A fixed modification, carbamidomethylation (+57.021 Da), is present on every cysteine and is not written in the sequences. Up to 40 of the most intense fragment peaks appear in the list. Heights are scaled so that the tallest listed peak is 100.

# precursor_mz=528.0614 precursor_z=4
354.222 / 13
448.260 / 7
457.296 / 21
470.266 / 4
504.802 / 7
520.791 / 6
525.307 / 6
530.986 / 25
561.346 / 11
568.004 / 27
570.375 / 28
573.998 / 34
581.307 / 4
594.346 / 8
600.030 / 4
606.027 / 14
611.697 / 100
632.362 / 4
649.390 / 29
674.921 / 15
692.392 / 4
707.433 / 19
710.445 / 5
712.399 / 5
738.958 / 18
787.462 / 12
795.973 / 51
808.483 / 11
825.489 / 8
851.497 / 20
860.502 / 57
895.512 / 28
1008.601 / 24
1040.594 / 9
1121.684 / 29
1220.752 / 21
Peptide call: YLIENGAKVILSTHLGRPK
Chance of being right: 0.99
Chemical formula: C96H161N27O26
Calculated monoisotopic mass: 2108.2106 Da
Mass error: +2.8 ppm
Explained intensity: 86%
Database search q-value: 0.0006
From protein: Phosphoglycerate kinase 1, chloroplastic (PGK1, Q9LD57)
Protein positions: 126-144
Order not shown by the fragments: G16-K19
Labelled peaks: y17 3+ at 611.697, y16 2+ at 860.502, y15 2+ at 795.973, y16 3+ at 573.998, y18 3+ at 649.390, y10 at 1121.684, y5 at 570.375, y8 at 895.512, y15 3+ at 530.986, y9 at 1008.601, y11 at 1220.752, y4 at 457.296, y16-H2O 2+ at 851.497, y6 at 707.433, y14 2+ at 738.958, y12 2+ at 674.921, y6 2+ at 354.222, y15-NH3 2+ at 787.462, y10 2+ at 561.346, y7 at 808.483, y8 2+ at 448.260, y9 2+ at 504.802, y13 2+ at 710.445, int. LIEN at 470.266

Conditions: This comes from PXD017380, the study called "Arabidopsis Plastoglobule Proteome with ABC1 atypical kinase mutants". The sample was sourced from Arabidopsis thaliana. Experimental condition: strain: Col-0; time: 2.5 weeks growth; medium: soil, 16 hour photoperiod. Proteins were proteolysed with trypsin. Tandem mass spectra were obtained on Q Exactive.